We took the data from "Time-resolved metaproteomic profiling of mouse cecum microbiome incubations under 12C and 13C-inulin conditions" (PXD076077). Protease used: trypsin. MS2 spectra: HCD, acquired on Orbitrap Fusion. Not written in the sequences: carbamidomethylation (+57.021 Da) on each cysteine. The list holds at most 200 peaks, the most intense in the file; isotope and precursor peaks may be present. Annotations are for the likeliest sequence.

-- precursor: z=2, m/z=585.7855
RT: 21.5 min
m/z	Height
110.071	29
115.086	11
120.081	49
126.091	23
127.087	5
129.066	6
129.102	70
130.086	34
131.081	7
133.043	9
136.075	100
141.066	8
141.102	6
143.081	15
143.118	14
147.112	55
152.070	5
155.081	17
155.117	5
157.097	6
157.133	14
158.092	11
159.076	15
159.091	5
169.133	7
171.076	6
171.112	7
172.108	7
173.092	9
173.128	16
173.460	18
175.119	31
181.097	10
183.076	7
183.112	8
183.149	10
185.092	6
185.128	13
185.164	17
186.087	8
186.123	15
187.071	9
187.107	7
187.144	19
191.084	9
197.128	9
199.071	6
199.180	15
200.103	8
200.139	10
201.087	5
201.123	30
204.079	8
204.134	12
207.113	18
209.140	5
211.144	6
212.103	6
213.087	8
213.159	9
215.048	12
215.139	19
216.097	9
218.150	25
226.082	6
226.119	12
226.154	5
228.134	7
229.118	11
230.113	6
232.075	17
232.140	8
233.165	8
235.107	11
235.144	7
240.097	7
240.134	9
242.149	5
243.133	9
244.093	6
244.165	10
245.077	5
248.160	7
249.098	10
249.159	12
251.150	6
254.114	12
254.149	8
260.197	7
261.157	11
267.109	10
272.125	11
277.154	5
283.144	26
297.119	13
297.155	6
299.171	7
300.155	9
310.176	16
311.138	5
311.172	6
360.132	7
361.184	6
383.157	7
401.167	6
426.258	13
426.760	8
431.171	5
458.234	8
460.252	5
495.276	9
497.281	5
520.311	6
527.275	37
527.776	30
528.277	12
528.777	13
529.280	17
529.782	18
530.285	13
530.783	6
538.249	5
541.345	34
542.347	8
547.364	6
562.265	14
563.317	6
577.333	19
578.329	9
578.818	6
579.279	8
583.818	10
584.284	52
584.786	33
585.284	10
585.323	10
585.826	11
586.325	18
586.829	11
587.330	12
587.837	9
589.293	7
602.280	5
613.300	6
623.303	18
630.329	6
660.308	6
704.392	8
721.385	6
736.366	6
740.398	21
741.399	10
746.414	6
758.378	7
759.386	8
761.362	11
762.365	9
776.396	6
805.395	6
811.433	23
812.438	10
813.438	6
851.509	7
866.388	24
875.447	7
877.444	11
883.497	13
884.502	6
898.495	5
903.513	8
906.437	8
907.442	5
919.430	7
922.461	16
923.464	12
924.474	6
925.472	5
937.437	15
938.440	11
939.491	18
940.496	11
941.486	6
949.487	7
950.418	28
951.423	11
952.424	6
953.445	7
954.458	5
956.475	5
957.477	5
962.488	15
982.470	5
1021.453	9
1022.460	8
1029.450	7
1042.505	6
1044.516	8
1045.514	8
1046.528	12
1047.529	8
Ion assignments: 136.075 -> Y immonium, 129.102 -> y(1)-H2O, 147.112 -> y(1), 130.086 -> y(1)-NH3, 811.433 -> y(7), 740.398 -> y(6), 577.333 -> y(5), 939.491 -> y(8), 232.075 -> b(2), 310.176 -> y(2), 922.461 -> y(8)-NH3, 923.464 -> y(8)-NH3 M+1, 940.496 -> y(8) M+1, 812.438 -> y(7) M+1, 741.399 -> y(6) M+1, 133.043 -> C(cam) immonium, 204.079 -> a(2), 360.132 -> b(3), 813.438 -> y(7) M+2, 924.474 -> y(8)-NH3 M+2, 520.311 -> y(4), 431.171 -> b(4), 925.472 -> y(8)-NH3 M+3
Possible sequences:
1) ACQAYGPLYK | almost certain, 99%
PTMs: only the fixed ones
Molecular formula: C53H79N13O15S
Monoisotopic mass: 1169.5539 Da
Mass error: +2.1 ppm
Explained intensity: 20%
Backbone bonds with an ion: 7 of 9
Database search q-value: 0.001
Order not fixed by the main ion series: A1-C2, P7-L8